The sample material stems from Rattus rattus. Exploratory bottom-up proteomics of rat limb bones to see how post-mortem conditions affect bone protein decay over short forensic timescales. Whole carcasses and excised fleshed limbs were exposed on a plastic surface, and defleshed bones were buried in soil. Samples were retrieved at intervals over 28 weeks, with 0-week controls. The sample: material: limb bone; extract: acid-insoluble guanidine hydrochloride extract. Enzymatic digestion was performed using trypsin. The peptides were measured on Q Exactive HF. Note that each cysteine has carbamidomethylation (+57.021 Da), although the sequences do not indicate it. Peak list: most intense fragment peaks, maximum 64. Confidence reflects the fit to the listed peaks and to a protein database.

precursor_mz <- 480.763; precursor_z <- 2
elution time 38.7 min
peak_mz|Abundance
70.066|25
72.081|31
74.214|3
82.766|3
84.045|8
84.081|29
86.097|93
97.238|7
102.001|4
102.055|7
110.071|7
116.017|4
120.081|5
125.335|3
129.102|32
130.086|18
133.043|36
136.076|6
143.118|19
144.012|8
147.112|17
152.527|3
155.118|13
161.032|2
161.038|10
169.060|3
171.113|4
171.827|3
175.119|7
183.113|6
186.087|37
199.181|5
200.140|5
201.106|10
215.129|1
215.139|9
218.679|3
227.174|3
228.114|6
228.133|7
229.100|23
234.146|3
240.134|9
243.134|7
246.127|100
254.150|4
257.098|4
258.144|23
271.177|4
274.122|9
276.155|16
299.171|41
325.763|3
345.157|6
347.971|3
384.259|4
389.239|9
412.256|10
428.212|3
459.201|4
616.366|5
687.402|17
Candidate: CLANLIEK
ID confidence: very strong, 99%
Formula: C41H73N11O13S
Theoretical neutral mass: 959.5110 Da
Intensity explained: 68%
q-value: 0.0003
Observed mass: 959.511 Da
Peak identities: 84.045 [E-H2O immonium] | 84.081 [K-NH3 immonium] | 86.097 [L/I immonium] | 102.055 [E immonium] | 129.102 [y1-H2O] | 130.086 [y1-NH3] | 133.043 [a1] | 147.112 [y1] | 186.087 [AN internal] | 199.181 [LI-CO internal] | 200.140 [NL-CO internal] | 215.139 [IE-CO internal] | 227.174 [LI internal] | 228.133 [NL internal] | 243.134 [IE internal] | 246.127 [a2] | 258.144 [y2-H2O] | 274.122 [b2] | 276.155 [y2] | 299.171 [LAN internal] | 345.157 [b3] | 389.239 [y3] | 412.256 [LANL internal] | 459.201 [b4] | 616.366 [y5] | 687.402 [y6]